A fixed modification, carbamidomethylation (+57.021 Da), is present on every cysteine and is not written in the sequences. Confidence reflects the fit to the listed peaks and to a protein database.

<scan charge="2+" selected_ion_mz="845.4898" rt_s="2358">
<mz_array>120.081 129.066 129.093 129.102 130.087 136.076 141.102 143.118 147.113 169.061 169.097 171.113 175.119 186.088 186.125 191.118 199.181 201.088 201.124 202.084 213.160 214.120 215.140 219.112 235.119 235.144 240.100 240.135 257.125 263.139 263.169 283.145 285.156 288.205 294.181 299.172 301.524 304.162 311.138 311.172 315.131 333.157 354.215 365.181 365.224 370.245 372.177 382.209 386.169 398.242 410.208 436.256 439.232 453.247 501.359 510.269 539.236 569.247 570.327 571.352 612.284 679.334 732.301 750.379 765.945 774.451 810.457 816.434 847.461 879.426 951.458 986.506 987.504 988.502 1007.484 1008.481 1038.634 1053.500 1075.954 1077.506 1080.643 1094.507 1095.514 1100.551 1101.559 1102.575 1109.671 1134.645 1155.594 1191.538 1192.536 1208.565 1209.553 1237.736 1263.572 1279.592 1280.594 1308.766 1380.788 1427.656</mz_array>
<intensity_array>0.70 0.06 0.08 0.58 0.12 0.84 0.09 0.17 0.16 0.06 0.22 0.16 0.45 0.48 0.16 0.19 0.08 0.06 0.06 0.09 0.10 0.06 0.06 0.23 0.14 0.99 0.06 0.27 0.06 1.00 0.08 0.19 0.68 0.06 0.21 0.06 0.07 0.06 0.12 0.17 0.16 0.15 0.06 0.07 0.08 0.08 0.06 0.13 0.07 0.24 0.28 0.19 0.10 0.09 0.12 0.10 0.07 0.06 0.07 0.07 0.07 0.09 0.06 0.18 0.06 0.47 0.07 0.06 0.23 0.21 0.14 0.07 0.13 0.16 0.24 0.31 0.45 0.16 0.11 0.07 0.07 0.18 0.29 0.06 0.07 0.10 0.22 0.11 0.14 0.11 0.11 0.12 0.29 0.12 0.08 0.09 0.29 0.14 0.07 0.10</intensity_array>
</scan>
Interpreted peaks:
| m/z | ion |
|---|---|
| 774.451 | y15++ |
| 1038.634 | y9+ |
| 175.119 | y1+ |
| 240.135 | b3+ |
| 1109.671 | y10+ |
| 311.172 | b4+ |
| 1308.766 | y12+ |
| 382.209 | b5+ |
| 1237.736 | y11+ |
| 453.247 | b6+ |
| 571.352 | y5+ |
| 765.945 | y15-NH3++ |
| 354.215 | a5+ |
| 288.205 | y2+ |
Candidate peptides:
1) AAPAAAQAPKLEVSPLR: almost certain
Modified residues: none; Molecular formula: C75H128N22O22; Theoretical neutral mass: 1688.9574 Da; Precursor error: +4.5 ppm; Matched intensity: 16%; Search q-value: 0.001; Protein's organism: Streptomyces peucetius; Stretches of unproven order: P9-E12, V13-P15

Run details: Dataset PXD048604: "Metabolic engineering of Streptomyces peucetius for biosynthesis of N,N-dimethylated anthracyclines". Organism: Streptomyces peucetius subsp. caesius. Digestion enzyme: trypsin. MS instrument: Q Exactive HF | fragmentation: HCD.